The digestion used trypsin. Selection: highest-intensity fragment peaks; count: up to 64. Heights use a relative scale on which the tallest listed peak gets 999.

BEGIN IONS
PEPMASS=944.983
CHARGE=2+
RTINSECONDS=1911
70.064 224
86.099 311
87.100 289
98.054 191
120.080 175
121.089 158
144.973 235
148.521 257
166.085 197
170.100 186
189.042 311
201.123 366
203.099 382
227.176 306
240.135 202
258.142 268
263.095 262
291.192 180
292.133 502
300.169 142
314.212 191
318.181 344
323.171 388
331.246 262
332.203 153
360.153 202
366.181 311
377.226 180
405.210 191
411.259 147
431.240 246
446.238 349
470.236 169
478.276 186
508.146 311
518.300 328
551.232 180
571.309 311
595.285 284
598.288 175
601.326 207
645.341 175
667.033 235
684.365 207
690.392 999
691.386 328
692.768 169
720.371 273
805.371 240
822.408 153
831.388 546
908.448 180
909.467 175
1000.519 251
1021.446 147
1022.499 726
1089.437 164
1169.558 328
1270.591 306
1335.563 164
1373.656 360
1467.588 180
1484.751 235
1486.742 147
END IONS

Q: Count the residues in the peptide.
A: It has 17 residues.

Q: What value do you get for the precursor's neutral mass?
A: The value is 1887.951 Da, the product of (m/z − 1.00728) and 2.

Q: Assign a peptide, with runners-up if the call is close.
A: LSGFLTTFNSMPFDIAK [99%]

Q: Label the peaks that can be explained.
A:
y6: 690.392
y9: 1022.499
b2: 201.123
int(GFL): 318.181
b5: 518.300
y6 13C: 691.386
y10: 1169.558
a1: 86.099
y11: 1270.591
b7: 720.371
b3: 258.142
y3: 331.246
y13: 1484.751
imm(P): 70.064
b6-18: 601.326
b3-18: 240.135
int(PFD): 360.153
y3-17: 314.212
b4: 405.210
y8: 908.448
imm(F): 120.080
y8 13C: 909.467

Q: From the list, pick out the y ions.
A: y3, y6, y8, y9, y10, y11 and y13.